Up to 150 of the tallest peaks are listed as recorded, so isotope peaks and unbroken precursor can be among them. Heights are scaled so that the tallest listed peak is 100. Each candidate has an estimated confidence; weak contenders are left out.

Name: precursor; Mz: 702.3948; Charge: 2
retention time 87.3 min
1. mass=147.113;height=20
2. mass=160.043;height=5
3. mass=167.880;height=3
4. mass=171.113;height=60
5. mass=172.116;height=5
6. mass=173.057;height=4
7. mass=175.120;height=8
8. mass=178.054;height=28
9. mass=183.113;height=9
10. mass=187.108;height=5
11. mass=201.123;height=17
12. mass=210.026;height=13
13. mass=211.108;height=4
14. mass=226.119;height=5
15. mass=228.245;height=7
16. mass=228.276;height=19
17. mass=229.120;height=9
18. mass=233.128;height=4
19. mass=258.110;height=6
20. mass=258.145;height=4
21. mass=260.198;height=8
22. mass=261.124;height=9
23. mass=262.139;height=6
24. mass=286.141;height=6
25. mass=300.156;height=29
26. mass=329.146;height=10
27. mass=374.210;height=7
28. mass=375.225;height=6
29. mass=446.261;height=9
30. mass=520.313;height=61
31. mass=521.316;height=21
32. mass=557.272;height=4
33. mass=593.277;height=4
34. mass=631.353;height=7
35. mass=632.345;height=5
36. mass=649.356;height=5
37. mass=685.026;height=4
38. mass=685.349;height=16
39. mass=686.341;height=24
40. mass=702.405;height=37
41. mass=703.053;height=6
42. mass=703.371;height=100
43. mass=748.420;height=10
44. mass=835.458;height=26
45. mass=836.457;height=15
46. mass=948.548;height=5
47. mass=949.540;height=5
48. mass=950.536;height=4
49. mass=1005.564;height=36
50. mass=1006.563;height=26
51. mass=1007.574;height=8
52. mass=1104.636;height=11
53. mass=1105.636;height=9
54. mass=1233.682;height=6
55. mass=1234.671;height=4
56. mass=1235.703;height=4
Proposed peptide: AVEVGLSVEPYIK - 99%
Mods: none | Calculated mass: 1402.7708 Da | Error: +3.0 ppm | Bonds covered: 10 of 12 | Neutral mass: 1402.775 Da
Annotated peaks: [(147.11, "y1"), (260.20, "y2"), (520.31, "y4"), (649.36, "y5"), (748.42, "y6"), (835.46, "y7"), (948.55, "y8"), (1005.56, "y9"), (1104.64, "y10"), (1233.68, "y11"), (171.11, "b2"), (300.16, "b3"), (631.35, "y5-H2O"), (183.11, "internal-LS-H2O"), (187.11, "internal-SV"), (201.12, "internal-LS"), (211.11, "internal-VE-H2O"), (229.12, "internal-VE"), (233.13, "internal-PY-CO"), (258.15, "internal-GLS"), (261.12, "internal-PY"), (286.14, "internal-EVG"), (374.21, "internal-PYI"), (172.12, "b2 iso1"), (521.32, "y4 iso1"), (836.46, "y7 iso1"), (1006.56, "y9 iso1"), (1007.57, "y9 iso2"), (1105.64, "y10 iso1")]

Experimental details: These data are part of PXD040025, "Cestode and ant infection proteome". Sample from Temnothorax nylanderi. Enzyme: trypsin. Spectra were recorded on Q Exactive HF using HCD fragmentation.